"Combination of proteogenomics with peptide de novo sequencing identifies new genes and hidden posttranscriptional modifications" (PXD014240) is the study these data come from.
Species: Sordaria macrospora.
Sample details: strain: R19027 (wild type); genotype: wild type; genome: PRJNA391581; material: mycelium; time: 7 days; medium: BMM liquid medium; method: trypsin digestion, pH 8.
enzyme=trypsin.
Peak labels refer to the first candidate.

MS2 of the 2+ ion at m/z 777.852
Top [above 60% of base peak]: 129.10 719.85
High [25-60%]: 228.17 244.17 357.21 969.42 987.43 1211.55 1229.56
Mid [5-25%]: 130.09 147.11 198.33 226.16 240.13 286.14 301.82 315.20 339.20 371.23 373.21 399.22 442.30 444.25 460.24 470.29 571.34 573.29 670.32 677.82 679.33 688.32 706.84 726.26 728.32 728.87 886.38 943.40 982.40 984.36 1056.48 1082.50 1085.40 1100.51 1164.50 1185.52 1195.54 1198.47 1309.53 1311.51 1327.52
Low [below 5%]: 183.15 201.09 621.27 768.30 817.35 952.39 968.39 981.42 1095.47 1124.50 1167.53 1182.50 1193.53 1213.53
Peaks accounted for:
129.10  y1-H2O
244.17  y2
987.43  y9-H3PO4
228.17  b2
357.21  b3
1229.56  y11-H3PO4
1100.51  y10-H3PO4
886.38  y8-H3PO4
1309.53  y11-H2O
315.20  y3
728.87  prec-H3PO4²⁺
470.29  b4
444.25  y4
573.29  y5
147.11  y1
1311.51  b11
1198.47  y10
1085.40  y9
984.36  y8
728.32  y12²⁺
226.16  y2-H2O
688.32  y6
1327.52  y11
371.23  internal KEI
982.40  b8
679.33  y12-H3PO4²⁺
339.20  b3-H2O
442.30  a4
571.34  b5
130.09  y1-NH3
817.35  y7
201.09  internal EA
Match: VKEITS(+79.97)EDEEAPK
Confidence in the match: 0.99
Calculated monoisotopic mass: 1553.6862 Da
Matched intensity: 59%
Backbone bonds with an ion: 12 of 12
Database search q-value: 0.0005
Source protein: FK506-binding protein (SMACR_02962, A0A8S9A086)
Organism: Sordaria macrospora
Measured neutral mass: 1553.689 Da
Order taken from the database: none